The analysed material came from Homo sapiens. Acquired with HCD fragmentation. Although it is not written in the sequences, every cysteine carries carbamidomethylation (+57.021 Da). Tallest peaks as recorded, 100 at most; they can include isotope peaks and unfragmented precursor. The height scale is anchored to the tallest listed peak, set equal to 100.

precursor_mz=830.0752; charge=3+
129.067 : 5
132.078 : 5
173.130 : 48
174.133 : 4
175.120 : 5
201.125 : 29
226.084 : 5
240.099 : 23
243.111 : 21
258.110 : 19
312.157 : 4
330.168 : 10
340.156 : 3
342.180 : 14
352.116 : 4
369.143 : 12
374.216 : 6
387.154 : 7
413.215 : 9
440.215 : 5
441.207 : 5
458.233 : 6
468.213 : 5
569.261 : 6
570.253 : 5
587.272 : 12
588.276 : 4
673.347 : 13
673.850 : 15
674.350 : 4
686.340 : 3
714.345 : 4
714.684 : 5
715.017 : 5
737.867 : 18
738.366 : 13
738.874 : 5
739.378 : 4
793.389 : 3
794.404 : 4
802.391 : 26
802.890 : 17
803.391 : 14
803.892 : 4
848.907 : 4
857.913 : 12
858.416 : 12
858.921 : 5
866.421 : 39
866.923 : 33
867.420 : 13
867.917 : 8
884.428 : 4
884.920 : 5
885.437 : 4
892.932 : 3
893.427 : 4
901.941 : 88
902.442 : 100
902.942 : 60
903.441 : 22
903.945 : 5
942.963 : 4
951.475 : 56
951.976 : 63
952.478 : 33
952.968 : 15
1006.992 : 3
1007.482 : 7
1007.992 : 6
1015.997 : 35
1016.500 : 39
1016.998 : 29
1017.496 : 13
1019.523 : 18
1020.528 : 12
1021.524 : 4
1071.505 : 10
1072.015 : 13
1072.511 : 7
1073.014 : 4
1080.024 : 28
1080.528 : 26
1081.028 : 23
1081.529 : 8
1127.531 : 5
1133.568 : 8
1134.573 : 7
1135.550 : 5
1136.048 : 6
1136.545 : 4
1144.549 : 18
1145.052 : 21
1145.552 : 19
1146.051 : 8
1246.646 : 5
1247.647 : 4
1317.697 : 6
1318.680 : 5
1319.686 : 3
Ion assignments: y1 = 175.12, y3 = 374.22, y12++ = 673.35, y13++ = 737.87, y14++ = 802.39, y15++ = 866.42, y16++ = 901.94, y17++ = 951.48, y18++ = 1016.00, y19++ = 1080.02, y20++ = 1144.55, b2 = 201.13, b3 = 330.17, b5 = 587.27, b6 = 686.34, y14-H2O++ = 793.39, y15-NH3++ = 857.91, y16-H2O++ = 892.93, y17-NH3++ = 942.96, y18-H2O++ = 1006.99, y18-NH3++ = 1007.48, y19-NH3++ = 1071.51, y20-H2O++ = 1135.55, b3-H2O = 312.16, b4-H2O = 440.22, b5-H2O = 569.26, a2 = 173.13, internal EQ-H2O = 240.10, internal EQ = 258.11, internal EQE-H2O = 369.14, internal EQE = 387.15, a2 isotope = 174.13, b5 isotope = 588.28, y12++ isotope = 673.85, y12++ 2nd isotope = 674.35, y13++ isotope = 738.37, y13++ 2nd isotope = 738.87, y13++ 3rd isotope = 739.38, y14++ isotope = 802.89, y14++ 2nd isotope = 803.39, y14++ 3rd isotope = 803.89, y15-NH3++ isotope = 858.42, y15-NH3++ 2nd isotope = 858.92, y15++ isotope = 866.92, y15++ 2nd isotope = 867.42, y15++ 3rd isotope = 867.92, y16-H2O++ isotope = 893.43, y16++ isotope = 902.44, y16++ 2nd isotope = 902.94, y16++ 3rd isotope = 903.44, y17++ isotope = 951.98, y17++ 2nd isotope = 952.48, y18-NH3++ isotope = 1007.99, y18++ isotope = 1016.50, y18++ 2nd isotope = 1017.00, y18++ 3rd isotope = 1017.50, y19-NH3++ isotope = 1072.02, y19-NH3++ 2nd isotope = 1072.51, y19-NH3++ 3rd isotope = 1073.01, y19++ isotope = 1080.53, y19++ 2nd isotope = 1081.03, y19++ 3rd isotope = 1081.53, y20-H2O++ isotope = 1136.05, y20-H2O++ 2nd isotope = 1136.55, y20++ isotope = 1145.05, y20++ 2nd isotope = 1145.55, y20++ 3rd isotope = 1146.05
Peptide: SLEQEVAQEEGTSQALREEAQR (99%)
Molecular formula: C100H166N32O42 | Matched intensity: 85% | Bond coverage: 11 of 21 | Order taken from the database: S1-L2, G11-E19, A20-Q21